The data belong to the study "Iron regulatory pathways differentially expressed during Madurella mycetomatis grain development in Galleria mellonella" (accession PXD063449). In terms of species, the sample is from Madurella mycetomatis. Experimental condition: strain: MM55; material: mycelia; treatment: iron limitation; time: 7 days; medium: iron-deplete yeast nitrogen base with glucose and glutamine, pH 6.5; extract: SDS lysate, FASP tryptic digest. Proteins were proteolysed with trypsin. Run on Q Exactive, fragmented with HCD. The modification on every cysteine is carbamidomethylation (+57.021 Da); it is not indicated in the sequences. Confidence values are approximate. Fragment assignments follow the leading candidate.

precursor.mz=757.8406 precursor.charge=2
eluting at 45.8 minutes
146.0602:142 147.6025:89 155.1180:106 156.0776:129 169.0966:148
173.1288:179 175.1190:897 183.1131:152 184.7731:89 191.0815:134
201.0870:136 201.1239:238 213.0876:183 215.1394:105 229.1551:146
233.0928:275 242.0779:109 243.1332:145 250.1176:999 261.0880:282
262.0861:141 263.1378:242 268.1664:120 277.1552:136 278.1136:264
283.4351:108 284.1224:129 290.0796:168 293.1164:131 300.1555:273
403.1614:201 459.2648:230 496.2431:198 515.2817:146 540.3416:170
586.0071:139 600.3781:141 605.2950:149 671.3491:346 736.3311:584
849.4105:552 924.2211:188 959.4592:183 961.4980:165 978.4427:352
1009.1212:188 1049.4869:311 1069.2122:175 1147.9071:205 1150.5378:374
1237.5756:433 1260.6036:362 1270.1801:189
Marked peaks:
250.1176: a2
175.1190: y1
736.3311: y6
849.4105: y7
1237.5756: y11
1150.5378: y10
978.4427: y8
1049.4869: y9
261.0880: b2-NH3
278.1136: b2
201.1239: IS internal
173.1288: IS-CO internal
183.1131: IS-H2O internal
243.1332: EI internal
201.0870: AE internal
215.1394: EI-CO internal
Call: NYSTAEISEMVDR - 99%
Mods: none
Mass error: -3.4 ppm
Protein match: NADH-ubiquinone oxidoreductase 40 kDa subunit, mitochondrial (MMYC01_203994, A0A175W471)
Observed mass: 1513.667 Da
Residues whose order the peaks leave open: N1-Y2, S8-D12